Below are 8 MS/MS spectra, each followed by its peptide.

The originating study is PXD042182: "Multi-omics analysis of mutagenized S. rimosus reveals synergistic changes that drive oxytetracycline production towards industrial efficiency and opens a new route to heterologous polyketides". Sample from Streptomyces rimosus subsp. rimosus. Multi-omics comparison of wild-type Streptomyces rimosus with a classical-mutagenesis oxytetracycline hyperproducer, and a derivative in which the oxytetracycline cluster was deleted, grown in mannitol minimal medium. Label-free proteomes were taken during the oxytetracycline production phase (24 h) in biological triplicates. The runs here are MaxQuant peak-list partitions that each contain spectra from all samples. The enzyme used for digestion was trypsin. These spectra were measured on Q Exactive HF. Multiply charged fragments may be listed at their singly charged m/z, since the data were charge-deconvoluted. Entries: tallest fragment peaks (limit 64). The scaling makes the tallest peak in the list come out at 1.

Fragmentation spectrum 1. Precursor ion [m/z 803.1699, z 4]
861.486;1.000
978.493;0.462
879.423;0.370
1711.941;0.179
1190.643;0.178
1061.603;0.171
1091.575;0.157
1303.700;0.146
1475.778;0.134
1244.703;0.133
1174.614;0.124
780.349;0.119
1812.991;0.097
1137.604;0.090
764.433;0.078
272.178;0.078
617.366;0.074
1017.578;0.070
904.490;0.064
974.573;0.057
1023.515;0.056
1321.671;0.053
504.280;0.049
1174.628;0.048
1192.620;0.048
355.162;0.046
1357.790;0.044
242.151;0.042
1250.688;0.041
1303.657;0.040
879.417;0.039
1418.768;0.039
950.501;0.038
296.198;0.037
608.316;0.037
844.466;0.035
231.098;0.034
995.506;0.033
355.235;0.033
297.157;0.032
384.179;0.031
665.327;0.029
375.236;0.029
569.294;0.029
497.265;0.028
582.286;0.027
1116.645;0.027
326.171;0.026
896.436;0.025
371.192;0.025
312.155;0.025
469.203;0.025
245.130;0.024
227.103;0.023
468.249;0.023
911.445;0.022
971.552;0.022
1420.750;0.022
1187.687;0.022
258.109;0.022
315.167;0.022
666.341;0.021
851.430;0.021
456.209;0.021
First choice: LAHEDVDVVITEVGGTVGDIESLPFLETVR
Confidence: 99%
PTMs: none; Calculated mass: 3208.6503 Da; Protein match: CTP synthase (pyrG, A0ABY3ZAP3); Order taken from the database: L1-V6, G14-V17, D19-I20, T28-R30
Explained peaks: 375.236 = y3, 504.280 = y4, 617.366 = y5, 764.433 = y6, 861.486 = y7, 974.573 = y8, 1061.603 = y9, 1190.643 = y10, 1418.768 = y12, 1475.778 = y13, 665.327 = b6, 780.349 = b7, 879.423 = b8, 978.493 = b9, 1091.575 = b10, 1192.620 = b11, 1321.671 = b12, 1420.750 = b13, 844.466 = y7-17, 1174.614 = b11-18, 1303.657 = b12-18, 851.430 = a8, 950.501 = a9, 231.098 = internal TE, 245.130 = internal PF, 315.167 = internal VGGT

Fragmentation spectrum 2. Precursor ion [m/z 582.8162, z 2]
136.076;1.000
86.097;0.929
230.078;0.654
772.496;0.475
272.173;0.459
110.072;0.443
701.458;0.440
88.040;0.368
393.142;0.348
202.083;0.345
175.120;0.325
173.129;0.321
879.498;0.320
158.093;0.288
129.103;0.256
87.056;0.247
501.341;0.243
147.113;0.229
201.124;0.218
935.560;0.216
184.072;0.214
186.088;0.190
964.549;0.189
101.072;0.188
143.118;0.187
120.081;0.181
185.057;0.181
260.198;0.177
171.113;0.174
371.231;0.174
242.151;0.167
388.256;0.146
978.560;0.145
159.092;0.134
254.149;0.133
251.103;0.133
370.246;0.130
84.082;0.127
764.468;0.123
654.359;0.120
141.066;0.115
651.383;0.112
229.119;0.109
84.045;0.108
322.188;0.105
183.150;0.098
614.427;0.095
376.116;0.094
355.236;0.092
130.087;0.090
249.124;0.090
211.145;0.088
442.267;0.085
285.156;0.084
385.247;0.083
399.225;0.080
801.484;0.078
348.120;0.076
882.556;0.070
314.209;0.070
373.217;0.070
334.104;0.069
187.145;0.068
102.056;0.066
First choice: NDYASLLQLK
Confidence: 99%
PTMs: none; Calculated mass: 1163.6186 Da; Protein match: Trehalase (SRIMR7_32315, A0ABY3Z963); Order taken from the database: N1-D2
Explained peaks: 147.113 = y1, 260.198 = y2, 388.256 = y3, 501.341 = y4, 614.427 = y5, 701.458 = y6, 772.496 = y7, 935.560 = y8, 230.078 = b2, 393.142 = b3, 129.103 = y1-18, 130.087 = y1-17, 370.246 = y3-18, 371.231 = y3-17, 376.116 = b3-17, 87.056 = a1, 202.083 = a2, 173.129 = internal SL-28, 201.124 = internal SL, 242.151 = internal LQ, 314.209 = internal SLL, 355.236 = internal LLQ, 385.247 = internal ASLL, 442.267 = internal SLLQ, 84.045 = imm Q-17, 84.082 = imm K-17, 86.097 = imm L/I, 88.040 = imm D, 101.072 = imm Q, 136.076 = imm Y

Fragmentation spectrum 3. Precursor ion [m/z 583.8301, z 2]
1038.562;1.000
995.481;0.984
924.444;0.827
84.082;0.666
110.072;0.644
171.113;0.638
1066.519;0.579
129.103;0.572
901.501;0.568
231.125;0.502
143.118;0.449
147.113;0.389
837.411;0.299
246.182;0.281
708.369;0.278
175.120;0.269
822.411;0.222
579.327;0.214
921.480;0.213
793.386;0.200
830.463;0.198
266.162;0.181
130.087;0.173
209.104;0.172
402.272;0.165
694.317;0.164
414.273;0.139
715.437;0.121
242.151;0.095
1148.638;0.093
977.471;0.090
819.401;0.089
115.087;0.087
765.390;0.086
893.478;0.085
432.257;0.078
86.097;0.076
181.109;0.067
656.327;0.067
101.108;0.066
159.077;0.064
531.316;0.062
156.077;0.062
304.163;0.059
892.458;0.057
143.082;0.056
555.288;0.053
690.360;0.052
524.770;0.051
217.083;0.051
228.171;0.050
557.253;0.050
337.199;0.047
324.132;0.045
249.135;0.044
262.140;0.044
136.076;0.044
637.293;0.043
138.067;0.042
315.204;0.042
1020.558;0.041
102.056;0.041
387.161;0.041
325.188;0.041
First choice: KHADALEGVVK
Confidence: 99%
PTMs: none; Calculated mass: 1165.6455 Da; Protein match: Pyruvate dehydrogenase (Ubiquinone) (poxB, A0ABY3YVT6); Order taken from the database: A5-L6
Explained peaks: 147.113 = y1, 246.182 = y2, 402.272 = y4, 531.316 = y5, 715.437 = y7, 830.463 = y8, 901.501 = y9, 1038.562 = y10, 266.162 = b2, 337.199 = b3, 765.390 = b7, 822.411 = b8, 921.480 = b9, 1020.558 = b10, 129.103 = y1-18, 130.087 = y1-17, 228.171 = y2-18, 249.135 = b2-17, 101.108 = a1, 324.132 = internal HAD, 84.082 = imm K-17, 86.097 = imm L/I, 102.056 = imm E, 110.072 = imm H

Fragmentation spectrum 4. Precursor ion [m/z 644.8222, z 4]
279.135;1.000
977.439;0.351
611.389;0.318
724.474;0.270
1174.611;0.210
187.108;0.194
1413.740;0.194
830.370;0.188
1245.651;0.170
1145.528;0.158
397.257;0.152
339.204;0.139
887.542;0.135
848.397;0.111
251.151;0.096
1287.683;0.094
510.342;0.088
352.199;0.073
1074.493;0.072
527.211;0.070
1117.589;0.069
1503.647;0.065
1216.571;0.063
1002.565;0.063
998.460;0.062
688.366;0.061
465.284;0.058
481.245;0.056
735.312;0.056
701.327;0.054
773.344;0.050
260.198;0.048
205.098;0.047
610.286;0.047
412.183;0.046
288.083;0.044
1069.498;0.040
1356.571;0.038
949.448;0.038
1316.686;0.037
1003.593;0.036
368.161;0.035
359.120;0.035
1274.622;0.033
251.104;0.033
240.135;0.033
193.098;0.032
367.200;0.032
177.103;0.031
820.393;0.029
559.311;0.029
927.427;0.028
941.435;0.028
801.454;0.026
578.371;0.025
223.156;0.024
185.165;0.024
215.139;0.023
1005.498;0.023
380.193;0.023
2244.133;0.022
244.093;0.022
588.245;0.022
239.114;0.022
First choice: SVFGYETHLEPAAGDDYLTLHLK
Confidence: 99%
PTMs: none; Calculated mass: 2575.2595 Da; Protein match: 27 kDa antigen Cfp30B (SRIMR7_09965, A0ABY3YXH5); Order taken from the database: S1-V2, F3-E10, L22-K23
Explained peaks: 260.198 = y2, 397.257 = y3, 510.342 = y4, 611.389 = y5, 724.474 = y6, 887.542 = y7, 1002.565 = y8, 1117.589 = y9, 1174.611 = y10, 1245.651 = y11, 1316.686 = y12, 1413.740 = y13, 187.108 = b2, 1145.528 = b10-18, 240.135 = internal PAA, 244.093 = internal AGD, 288.083 = internal GDD, 352.199 = internal THL, 359.120 = internal AGDD, 368.161 = internal FGY, 380.193 = internal HLE, 412.183 = internal PAAGD, 465.284 = internal LTLH, 481.245 = internal ETHL, 527.211 = internal PAAGDD

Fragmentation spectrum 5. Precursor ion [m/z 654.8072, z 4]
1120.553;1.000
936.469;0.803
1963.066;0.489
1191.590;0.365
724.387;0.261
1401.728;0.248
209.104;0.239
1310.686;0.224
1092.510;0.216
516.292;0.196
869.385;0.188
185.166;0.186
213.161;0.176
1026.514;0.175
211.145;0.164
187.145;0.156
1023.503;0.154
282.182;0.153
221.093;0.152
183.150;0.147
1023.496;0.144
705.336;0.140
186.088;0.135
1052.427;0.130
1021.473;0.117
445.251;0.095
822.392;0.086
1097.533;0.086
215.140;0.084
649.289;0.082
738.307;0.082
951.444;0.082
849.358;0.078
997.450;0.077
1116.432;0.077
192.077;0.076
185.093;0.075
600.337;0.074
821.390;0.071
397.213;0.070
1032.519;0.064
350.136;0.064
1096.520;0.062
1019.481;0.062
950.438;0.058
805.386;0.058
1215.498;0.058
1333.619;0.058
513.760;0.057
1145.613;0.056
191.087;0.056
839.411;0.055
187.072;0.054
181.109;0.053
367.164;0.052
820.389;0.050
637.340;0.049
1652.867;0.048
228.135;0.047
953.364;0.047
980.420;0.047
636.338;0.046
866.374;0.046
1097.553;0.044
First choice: YGEQADEEHGVPLAPSPDAHAAAQR
Confidence: 99%
PTMs: none; Calculated mass: 2615.2001 Da; Protein match: Peptidase family S58 (SRIMR7_23920, A0ABY3Z5G2); Order taken from the database: Y1-G2, Q4-G10, P12-L13, A19-H20, A22-R25
Explained peaks: 445.251 = y4, 516.292 = y5, 724.387 = y7, 839.411 = y8, 936.469 = y9, 1023.496 = y10, 1120.553 = y11, 1191.590 = y12, 1401.728 = y14, 221.093 = b2, 350.136 = b3, 1116.432 = b10, 1215.498 = b11, 822.392 = y8-17, 181.109 = internal AH-28, 183.150 = internal PL-28, 185.093 = internal PS, 187.072 = internal GE, 209.104 = internal AH, 211.145 = internal PL, 282.182 = internal PLA

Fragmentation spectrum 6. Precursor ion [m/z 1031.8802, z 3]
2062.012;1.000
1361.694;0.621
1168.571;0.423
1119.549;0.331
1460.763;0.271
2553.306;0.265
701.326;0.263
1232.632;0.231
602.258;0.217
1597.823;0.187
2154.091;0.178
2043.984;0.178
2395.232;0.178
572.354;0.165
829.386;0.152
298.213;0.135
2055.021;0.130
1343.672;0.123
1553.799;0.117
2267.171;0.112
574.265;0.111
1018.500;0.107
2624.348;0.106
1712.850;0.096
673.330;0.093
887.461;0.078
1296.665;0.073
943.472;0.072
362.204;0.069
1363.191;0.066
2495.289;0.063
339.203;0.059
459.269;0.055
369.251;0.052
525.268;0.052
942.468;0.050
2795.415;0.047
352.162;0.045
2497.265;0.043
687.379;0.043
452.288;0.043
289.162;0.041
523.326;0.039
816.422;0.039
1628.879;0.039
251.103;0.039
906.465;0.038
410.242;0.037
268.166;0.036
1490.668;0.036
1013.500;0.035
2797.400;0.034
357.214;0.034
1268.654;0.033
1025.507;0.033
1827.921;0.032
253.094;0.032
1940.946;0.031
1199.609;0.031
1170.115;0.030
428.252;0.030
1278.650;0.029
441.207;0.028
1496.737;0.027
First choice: AILATAGTGAIVNNSSVGSLKPSAGMSLYGASK
Confidence: 90%
PTMs: none; Calculated mass: 3092.6176 Da; Protein match: Levodione reductase (lvr1, A0ABY3YVI5); Order taken from the database: A1-L3, G7-T8, G9-A10, N13-V17, G18-L20, P22-L28, G30-K33
Explained peaks: 362.204 = y4, 525.268 = y5, 1168.571 = y12, 1296.665 = y13, 1553.799 = y16, 2055.021 = y21, 2154.091 = y22, 2267.171 = y23, 2395.232 = y25, 2553.306 = y27, 2624.348 = y28, 1363.191 = y29^2, 298.213 = b3, 369.251 = b4, 1278.650 = y13-18, 452.288 = b5-18, 523.326 = b6-18, 357.214 = internal LATA

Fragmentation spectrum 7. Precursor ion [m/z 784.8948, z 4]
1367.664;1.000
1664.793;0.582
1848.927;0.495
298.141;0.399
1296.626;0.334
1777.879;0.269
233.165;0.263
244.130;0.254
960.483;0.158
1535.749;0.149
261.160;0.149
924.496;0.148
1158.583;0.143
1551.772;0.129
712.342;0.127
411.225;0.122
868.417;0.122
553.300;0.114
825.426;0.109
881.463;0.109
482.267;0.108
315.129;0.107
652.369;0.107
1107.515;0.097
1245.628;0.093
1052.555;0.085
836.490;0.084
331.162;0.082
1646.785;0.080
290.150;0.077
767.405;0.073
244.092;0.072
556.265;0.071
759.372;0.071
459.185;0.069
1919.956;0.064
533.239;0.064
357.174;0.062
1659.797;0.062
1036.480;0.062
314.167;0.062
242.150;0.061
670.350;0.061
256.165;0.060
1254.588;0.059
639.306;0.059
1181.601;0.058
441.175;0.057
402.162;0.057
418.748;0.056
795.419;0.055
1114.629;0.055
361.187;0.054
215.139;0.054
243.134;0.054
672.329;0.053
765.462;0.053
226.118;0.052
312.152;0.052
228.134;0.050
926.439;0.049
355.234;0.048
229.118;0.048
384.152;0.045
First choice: LFEGAGHLVQEDAPAELAAVLAAFAGADASGPA
Confidence: 90%
PTMs: none; Calculated mass: 3135.5513 Da; Protein match: Fluoroacetate dehalogenase (SRIMR7_11820, A0ABY3YZV1); Order taken from the database: L1-F2, E3-H7, P14-A15, V20-A29, G31-A33
Explained peaks: 244.130 = y3, 331.162 = y4, 261.160 = b2, 712.342 = b7, 825.426 = b8, 924.496 = b9, 1052.555 = b10, 1181.601 = b11, 1296.626 = b12, 1367.664 = b13, 1535.749 = b15, 1664.793 = b16, 1777.879 = b17, 1848.927 = b18, 1919.956 = b19, 960.483 = b19^2, 226.118 = y3-18, 759.372 = b15-18^2, 1646.785 = b16-18, 233.165 = a2, 215.139 = internal EL-28, 228.134 = internal VQ, 242.150 = internal AAV, 243.134 = internal EL, 244.092 = internal GAD, 256.165 = internal LAA, 290.150 = internal AAF, 298.141 = internal PAE, 315.129 = internal EGAG, 355.234 = internal LAAV, 361.187 = internal AAFA, 411.225 = internal PAEL, 553.300 = internal PAELAA

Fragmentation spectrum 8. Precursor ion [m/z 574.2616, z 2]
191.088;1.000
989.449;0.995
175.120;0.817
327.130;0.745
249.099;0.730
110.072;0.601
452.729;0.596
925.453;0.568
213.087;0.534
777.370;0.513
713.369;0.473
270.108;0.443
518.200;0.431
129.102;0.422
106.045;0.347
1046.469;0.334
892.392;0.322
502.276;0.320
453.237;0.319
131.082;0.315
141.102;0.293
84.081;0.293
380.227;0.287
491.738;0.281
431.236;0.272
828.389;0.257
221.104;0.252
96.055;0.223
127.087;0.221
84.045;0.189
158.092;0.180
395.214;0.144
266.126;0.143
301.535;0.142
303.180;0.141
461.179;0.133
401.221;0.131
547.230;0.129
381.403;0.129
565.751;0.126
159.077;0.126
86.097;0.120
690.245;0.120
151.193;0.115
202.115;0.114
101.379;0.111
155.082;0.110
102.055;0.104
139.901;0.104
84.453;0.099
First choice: TGPDGM(+15.99)AAQQR
Confidence: 99%
PTMs: oxidation on M6; Calculated mass: 1146.5088 Da; Protein match: Deoxyribonuclease YcfH (ycfH, A0ABY3Z5A5); Order taken from the database: G5-A7
Explained peaks: 175.120 = y1, 303.180 = y2, 431.236 = y3, 502.276 = y4, 777.370 = y7, 892.392 = y8, 989.449 = y9, 1046.469 = y10, 159.077 = b2, 158.092 = y1-17, 713.369 = y7-64, 925.453 = y9-64, 131.082 = a2, 565.751 = p-17^2, 270.108 = internal GPD, 327.130 = internal GPDG, 84.045 = imm Q-17